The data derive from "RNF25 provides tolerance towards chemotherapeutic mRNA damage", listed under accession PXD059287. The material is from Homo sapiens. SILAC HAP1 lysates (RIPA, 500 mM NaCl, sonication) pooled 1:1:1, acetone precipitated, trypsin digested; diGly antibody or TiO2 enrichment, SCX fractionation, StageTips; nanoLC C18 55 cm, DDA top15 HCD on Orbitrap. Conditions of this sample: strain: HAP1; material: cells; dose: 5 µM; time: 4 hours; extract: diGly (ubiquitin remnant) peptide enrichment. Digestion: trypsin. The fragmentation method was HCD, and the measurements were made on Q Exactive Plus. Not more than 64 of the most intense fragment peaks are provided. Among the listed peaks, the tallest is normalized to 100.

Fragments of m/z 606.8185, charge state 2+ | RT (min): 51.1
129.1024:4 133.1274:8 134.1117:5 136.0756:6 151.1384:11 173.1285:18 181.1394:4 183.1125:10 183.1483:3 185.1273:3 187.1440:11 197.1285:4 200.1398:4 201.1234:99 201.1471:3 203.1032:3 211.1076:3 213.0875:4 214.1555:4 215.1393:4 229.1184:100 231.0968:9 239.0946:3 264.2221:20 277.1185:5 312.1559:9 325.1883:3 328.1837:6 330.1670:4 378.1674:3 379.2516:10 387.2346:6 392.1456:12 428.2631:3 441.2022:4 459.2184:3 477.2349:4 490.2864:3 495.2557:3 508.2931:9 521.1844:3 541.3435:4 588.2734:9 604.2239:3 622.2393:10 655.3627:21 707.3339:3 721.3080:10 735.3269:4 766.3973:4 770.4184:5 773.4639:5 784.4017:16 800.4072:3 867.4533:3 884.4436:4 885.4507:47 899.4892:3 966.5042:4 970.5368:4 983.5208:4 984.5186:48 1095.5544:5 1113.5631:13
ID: VEVTEFEDIK[+4.0251]
Match probability: 99%
PTMs: a SILAC label on K10
Theoretical neutral mass: 1211.6223 Da
Mass error: +0.1 ppm
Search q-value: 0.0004
Residues whose order the peaks leave open: none
Peak labels:
| m/z | ion |
|---|---|
| 229.1184 | b2 |
| 201.1234 | a2 |
| 984.5186 | y8 |
| 885.4507 | y7 |
| 655.3627 | y5 |
| 264.2221 | y2 |
| 784.4017 | y6 |
| 1113.5631 | y9 |
| 392.1456 | int FED |
| 151.1384 | y1 |
| 379.2516 | y3 |
| 231.0968 | int TE |
| 312.1559 | int EVT-H2O |
| 508.2931 | y4 |
| 133.1274 | y1-H2O |
| 328.1837 | b3 |
| 277.1185 | int EF |
| 134.1117 | y1-NH3 |
| 1095.5544 | y9-H2O |
| 966.5042 | y8-H2O |
| 330.1670 | int EVT |
| 477.2349 | int VTEF |
| 213.0875 | int TE-H2O |
| 766.3973 | y6-H2O |
| 378.1674 | int TEF |
| 521.1844 | int EFED |
| 211.1076 | b2-H2O |
| 490.2864 | y4-H2O |
| 203.1032 | int TE-CO |